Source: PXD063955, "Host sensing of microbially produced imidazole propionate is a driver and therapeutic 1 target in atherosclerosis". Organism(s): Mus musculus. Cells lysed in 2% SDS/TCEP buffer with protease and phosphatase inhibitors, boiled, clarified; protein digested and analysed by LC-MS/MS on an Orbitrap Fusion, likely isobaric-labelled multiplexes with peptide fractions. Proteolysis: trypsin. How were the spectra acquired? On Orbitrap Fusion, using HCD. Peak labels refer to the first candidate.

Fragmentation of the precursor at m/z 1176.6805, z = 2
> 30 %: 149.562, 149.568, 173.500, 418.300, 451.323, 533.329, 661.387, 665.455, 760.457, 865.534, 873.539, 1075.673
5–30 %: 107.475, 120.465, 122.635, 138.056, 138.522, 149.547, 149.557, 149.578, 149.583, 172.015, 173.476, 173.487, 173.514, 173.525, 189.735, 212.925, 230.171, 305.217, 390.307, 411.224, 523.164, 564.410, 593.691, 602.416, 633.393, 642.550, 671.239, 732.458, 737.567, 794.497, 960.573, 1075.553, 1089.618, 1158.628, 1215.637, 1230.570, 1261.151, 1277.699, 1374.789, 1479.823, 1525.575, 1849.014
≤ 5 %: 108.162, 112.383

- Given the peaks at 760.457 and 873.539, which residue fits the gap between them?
  Gap: 113.082 | Match: leucine or isoleucine (L/I) | Residue mass: 113.084

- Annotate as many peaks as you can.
  y1 +K(tmtpro) (451.323), y2 +I (564.410), y3 +T (665.455), y4 +E (794.497), y5 +A (865.534), y7 +PI (1075.673), y11 (1479.823), b1 +(tmtpro)-I (418.300), b2 +D (533.329), b4 +GA (661.387), b5 +V (760.457), b6 +I (873.539), b7 +S (960.573), b8 +E (1089.618), b10 +ST (1277.699), y10-H2O (1374.789), b9-H2O (1158.628), a1 (390.307), a4 (633.393), a5 (732.458), int. PIAE (411.224), intact tag (305.217)

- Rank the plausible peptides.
  1. (tmtpro)-IDGAVISESTPIAETIK(tmtpro) [almost certain, 99%]

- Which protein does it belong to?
  Lamina-associated polypeptide 2, isoforms beta/delta/epsilon/gamma (Tmpo, Q61029), residues 269 to 285.

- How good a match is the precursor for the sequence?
  Compared with the calculated m/z (1176.6795), the error amounts to +0.8 ppm.

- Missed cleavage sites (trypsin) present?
  It has none.

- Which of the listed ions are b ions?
  b1, b2, b4, b5, b6, b7, b8 and b10.